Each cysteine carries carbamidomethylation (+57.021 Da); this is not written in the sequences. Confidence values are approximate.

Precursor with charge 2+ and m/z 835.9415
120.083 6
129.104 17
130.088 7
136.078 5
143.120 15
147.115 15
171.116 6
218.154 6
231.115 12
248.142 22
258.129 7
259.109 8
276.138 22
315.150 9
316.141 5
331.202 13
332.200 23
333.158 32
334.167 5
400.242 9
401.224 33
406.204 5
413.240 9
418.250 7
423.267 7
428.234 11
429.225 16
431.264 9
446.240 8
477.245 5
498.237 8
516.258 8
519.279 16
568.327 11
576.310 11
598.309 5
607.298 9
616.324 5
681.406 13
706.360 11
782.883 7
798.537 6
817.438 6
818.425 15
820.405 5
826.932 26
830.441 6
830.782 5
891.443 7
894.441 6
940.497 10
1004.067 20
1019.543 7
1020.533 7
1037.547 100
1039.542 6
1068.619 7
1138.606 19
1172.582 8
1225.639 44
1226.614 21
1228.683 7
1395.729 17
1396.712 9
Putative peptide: QFGISTPGSDLHVNAK, probability 99%
PTMs: none | Molecular formula: C73H115N21O24 | Calculated monoisotopic mass: 1669.8424 Da | Precursor error: +15.6 ppm | Share of listed intensity explained: 64% | Backbone bonds with an ion: 12 of 15 | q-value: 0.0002 | Source protein: Neuroblast differentiation-associated protein AHNAK (AHNAK, Q09666) | Location: 5410-5425 | Organism: Homo sapiens | Observed mass: 1669.868 Da
Annotated peaks: {"120.083": "immonium F", "129.104": "y1-H2O", "130.088": "y1-NH3", "143.120": "internal-GI-CO", "147.115": "y1", "171.116": "internal-GI", "218.154": "y2", "248.142": "a2", "258.129": "b2-H2O", "259.109": "b2-NH3", "276.138": "b2", "315.150": "b3-H2O", "332.200": "y3", "333.158": "b3", "418.250": "a4", "428.234": "b4-H2O", "429.225": "b4-NH3", "431.264": "y4", "446.240": "b4", "516.258": "b5-NH3", "519.279": "y10 2+", "568.327": "y5", "616.324": "b6-H2O", "681.406": "y6", "826.932": "p-H2O 2+", "940.497": "y9", "1019.543": "y10-H2O", "1020.533": "y10-NH3", "1037.547": "y10", "1138.606": "y11", "1225.639": "y12", "1395.729": "y14"}

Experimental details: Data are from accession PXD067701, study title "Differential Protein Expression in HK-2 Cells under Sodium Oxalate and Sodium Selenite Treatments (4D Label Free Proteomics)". Organism(s): Homo sapiens. The digesting enzyme was trypsin. Note that the data were acquired on Q Exactive with HCD fragmentation.